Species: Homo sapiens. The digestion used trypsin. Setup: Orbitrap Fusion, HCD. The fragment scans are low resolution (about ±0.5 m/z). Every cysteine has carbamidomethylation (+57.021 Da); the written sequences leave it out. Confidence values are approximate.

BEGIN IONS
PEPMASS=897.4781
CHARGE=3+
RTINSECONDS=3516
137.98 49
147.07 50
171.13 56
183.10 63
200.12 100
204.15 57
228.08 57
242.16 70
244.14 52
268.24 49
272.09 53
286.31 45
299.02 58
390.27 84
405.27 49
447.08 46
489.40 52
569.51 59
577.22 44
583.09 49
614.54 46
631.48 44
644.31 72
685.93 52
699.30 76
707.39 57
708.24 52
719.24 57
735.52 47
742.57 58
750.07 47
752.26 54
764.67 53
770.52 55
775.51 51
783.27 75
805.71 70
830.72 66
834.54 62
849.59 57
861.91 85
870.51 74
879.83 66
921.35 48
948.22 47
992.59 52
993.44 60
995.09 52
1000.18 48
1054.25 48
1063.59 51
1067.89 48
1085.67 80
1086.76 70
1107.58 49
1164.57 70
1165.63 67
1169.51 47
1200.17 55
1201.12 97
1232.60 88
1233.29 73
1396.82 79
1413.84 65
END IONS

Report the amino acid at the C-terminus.
K (lysine).

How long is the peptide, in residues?
Peptide length = 25 residues.

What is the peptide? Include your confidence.
#1 QVTQEAIRQETEITAASM(+15.99)VVVATAK	0.99

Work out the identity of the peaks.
[(147.07, "y1"), (390.27, "y4"), (489.40, "y5"), (834.54, "y8"), (921.35, "y9"), (992.59, "y10"), (1063.59, "y11"), (1164.57, "y12"), (583.09, "y12 2+"), (1232.60, "y23 2+"), (228.08, "b2"), (770.52, "b7"), (1413.84, "b12"), (707.39, "b12 2+"), (200.12, "a2 or y2-H2O")]

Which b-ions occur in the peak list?
b2, b7 and b12.

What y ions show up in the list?
y1, y4, y5, y8, y9, y10, y11, y12 and y23.